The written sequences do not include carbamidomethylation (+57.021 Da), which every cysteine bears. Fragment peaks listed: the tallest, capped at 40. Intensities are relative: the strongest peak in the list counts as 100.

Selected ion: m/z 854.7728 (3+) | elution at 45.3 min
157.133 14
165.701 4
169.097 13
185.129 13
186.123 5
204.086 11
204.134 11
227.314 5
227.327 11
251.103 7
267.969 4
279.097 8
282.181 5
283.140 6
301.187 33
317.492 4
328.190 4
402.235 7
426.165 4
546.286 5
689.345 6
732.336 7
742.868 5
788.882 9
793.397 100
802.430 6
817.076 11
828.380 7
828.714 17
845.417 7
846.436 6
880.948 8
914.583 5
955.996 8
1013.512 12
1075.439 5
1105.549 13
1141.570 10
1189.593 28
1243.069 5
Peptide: IAPANADFAFRFYYLIASETPGK 90%
Mods: none | Elemental formula: C122H176N28O33 | Theoretical neutral mass: 2561.2955 Da | Matched intensity: 62% | Bonds covered: 11 of 22 | Residues whose order the peaks leave open: N5-A9, F10-Y13, Y14-L15, A17-E19, G22-K23
Peak annotations: 157.133 a2+ | 185.129 b2+ | 186.123 y2-H2O+ | 204.134 y2+ | 282.181 b3+ | 283.140 internal-PAN | 301.187 y3+ | 402.235 y4+ | 689.345 y7+ | 742.868 b13++ | 793.397 y21+++ | 802.430 y8+ | 817.076 y22+++ | 846.436 y14++ | 880.948 b15++ | 1105.549 y19++ | 1189.593 y21++

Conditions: The sample: material: plasma. The sample was digested using trypsin. Fragmentation: HCD.